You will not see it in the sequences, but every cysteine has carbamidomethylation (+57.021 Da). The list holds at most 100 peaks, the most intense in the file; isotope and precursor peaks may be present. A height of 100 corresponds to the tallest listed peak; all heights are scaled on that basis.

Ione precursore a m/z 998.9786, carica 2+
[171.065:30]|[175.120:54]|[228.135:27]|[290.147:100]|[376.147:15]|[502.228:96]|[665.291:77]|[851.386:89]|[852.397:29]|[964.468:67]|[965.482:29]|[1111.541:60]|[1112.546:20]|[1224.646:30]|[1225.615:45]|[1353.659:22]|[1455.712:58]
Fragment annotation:
290.147 y2
502.228 y4
851.386 y7
665.291 y5
964.468 y8
1111.541 y9
175.120 y1
1224.646 y10
852.397 y7 M+1
228.135 b2
1353.659 y11
1112.546 y9 M+1
Top hit: LNEDATELFLSVYPDDR, confident, 99%
Modifications: none; Calculated mass: 1995.9426 Da; Error: +0.0 ppm; Bonds covered: 10 of 16; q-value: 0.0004; Source protein: chitin synthase (THAPS_263298, B5YNX7); Order not fixed by the main ion series: L1-N2, E3-T6, S11-V12, P14-D15

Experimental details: The sample: organism: Thalassiosira pseudonana; strain: CCMP1335; material: whole cells; treatment: cobalt added (no zinc); time: log phase; medium: EDTA-buffered trace metal seawater medium. Enzymatic digestion was performed using trypsin. The mass spectrometer was Q Exactive.